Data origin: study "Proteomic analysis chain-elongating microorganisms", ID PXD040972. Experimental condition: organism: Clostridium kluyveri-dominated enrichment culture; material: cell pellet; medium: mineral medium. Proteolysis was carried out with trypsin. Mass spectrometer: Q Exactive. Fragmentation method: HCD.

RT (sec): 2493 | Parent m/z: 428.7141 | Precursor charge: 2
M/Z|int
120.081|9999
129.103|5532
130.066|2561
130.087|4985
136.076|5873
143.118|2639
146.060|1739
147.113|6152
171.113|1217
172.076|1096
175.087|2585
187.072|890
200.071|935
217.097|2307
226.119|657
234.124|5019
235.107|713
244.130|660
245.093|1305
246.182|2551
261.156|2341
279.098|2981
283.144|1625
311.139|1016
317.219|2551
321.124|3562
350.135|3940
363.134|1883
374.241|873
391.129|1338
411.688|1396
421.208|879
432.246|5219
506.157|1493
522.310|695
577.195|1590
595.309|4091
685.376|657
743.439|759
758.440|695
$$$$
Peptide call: NFYDAVK
Confidence in the match: 0.99
Also possible: none
Mods: none | Formula: C40H57N9O12 | Precursor error: +1.1 ppm | Explained intensity: 68% | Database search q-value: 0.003 | Measured neutral mass: 855.414 Da
Annotated peaks: 147.113: y1; 246.182: y2; 317.219: y3; 432.246: y4; 595.309: y5; 129.103: y1-18; 130.087: y1-17; 245.093: b2-17; 234.124: a2; 143.118: internal-AV-28; 171.113: internal-AV; 187.072: internal-DA; 279.098: internal-YD; 283.144: internal-FY-28; 311.139: internal-FY; 350.135: internal-YDA; 120.081: imm(F); 136.076: imm(Y)